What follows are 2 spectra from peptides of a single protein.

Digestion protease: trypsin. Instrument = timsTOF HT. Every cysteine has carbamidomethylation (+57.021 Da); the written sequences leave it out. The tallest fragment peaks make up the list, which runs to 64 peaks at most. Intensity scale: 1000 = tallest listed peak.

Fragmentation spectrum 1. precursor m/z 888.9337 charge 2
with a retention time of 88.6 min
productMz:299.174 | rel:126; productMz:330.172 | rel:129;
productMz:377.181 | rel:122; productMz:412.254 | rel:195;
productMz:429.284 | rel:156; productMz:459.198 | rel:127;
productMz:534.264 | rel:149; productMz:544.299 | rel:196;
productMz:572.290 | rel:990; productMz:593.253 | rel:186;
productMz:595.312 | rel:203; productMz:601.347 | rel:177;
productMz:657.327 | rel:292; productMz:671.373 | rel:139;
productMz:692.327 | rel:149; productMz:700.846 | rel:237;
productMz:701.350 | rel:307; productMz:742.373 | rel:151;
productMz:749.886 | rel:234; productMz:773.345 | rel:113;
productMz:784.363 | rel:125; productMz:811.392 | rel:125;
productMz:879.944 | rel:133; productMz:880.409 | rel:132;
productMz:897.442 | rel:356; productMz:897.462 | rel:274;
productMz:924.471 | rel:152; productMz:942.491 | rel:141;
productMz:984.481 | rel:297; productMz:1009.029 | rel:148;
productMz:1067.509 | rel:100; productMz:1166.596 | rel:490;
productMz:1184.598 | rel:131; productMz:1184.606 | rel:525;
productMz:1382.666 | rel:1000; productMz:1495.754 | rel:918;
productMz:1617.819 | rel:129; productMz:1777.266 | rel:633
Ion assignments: 377.181: y3 +IMN; 593.253: y5 +ES; 692.327: y6 +V; 880.409: y8 +ST; 299.174: b3 +INA; 412.254: b4 +I; 572.290: b5 +C; 784.363: b7 +PD; 897.442: b8 +L; 984.481: b9 +S; 1184.598: b11 +TV; 1067.509: b10-H2O; 1166.596: b11-H2O; 1382.666: b13-H2O; 1495.754: b14-H2O; 459.198: internal-NAIC
Interpretation: INAICPDLSTVESIMN
Confidence in the match: near certain, 99%
Alternatives: -

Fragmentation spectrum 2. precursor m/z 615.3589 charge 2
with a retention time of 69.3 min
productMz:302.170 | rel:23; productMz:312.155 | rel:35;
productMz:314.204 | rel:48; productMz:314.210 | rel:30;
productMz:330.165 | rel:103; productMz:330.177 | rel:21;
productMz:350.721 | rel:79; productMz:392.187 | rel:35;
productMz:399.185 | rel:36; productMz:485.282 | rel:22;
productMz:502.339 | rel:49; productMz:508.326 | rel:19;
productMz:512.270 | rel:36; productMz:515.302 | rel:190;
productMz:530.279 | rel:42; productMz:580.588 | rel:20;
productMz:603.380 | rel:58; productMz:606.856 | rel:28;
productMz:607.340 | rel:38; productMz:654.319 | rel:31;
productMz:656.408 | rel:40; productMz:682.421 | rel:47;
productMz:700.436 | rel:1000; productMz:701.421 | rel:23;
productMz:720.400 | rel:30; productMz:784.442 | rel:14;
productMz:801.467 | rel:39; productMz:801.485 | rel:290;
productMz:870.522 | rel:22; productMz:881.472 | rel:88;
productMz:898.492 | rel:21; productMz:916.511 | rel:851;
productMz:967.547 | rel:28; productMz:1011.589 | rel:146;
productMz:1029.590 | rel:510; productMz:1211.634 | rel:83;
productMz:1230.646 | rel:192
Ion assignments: 502.339: y4; 603.380: y5 +T; 700.436: y6 +P; 350.721: y6++; 801.485: y7 +T; 916.511: y8 +N(deam); 1029.590: y9 +L; 515.302: y9++; 314.210: b3 +SIL; 530.279: b5 +N(deam)T; 682.421: y6-H2O; 784.442: y7-NH3; 898.492: y8-H2O; 1011.589: y9-H2O; 512.270: b5-H2O; 606.856: prec-NH3++; 312.155: internal-LN(deam)T-H2O; 330.165: internal-LN(deam)T
Interpretation: SILN(deam)TPTLTIR
Confidence in the match: near certain, 99%
Alternatives: -

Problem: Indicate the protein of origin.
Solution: Tail fiber protein (A0A6M4BD05, Pseudomonas phage).

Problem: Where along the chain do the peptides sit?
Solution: SILNTPTLTIR (7-17), INAICPDLSTVESIMN (79-94).

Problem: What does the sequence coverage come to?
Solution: The peptides cover 27 of the 197 residues, i.e. 14%.